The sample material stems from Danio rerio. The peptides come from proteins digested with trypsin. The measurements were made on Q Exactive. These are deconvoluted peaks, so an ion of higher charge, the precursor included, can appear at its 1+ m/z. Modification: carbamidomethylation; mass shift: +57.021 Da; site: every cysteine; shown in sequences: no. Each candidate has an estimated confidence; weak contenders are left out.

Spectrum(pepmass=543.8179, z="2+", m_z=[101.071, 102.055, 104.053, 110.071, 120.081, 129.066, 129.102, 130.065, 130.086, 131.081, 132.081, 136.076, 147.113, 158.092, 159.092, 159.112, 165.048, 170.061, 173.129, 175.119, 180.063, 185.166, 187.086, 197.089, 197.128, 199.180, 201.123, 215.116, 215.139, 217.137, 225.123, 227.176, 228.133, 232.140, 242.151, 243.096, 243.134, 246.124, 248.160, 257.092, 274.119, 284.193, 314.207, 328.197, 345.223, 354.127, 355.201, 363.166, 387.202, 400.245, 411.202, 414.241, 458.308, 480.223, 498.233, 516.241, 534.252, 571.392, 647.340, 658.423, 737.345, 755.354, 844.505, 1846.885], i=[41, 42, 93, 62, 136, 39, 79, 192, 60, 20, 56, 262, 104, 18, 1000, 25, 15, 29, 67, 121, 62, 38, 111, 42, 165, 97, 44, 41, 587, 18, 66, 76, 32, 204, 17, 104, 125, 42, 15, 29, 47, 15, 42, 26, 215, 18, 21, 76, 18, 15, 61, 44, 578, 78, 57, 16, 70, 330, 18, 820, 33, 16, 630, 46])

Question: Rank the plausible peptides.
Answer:
  ELWSILLGR	0.99

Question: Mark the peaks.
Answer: 102.055 a1; 158.092 y1-NH3; 159.092 W immonium; 173.129 internal SI-CO; 175.119 y1; 199.180 internal IL-CO; 201.123 internal SI; 215.116 y2-NH3; 215.139 a2; 225.123 b2-H2O; 227.176 internal IL; 232.140 y2; 243.134 b2; 246.124 internal WS-CO; 274.119 internal WS; 314.207 internal SIL; 328.197 y3-NH3; 345.223 y3; 387.202 internal LWS; 411.202 b3-H2O; 414.241 y7-NH3^2; 458.308 y4; 498.233 b4-H2O; 516.241 b4; 571.392 y5; 658.423 y6; 844.505 y7

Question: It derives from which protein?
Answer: Nucleoporin NUP188 (nup188, E7EXJ6), residues 13 to 21.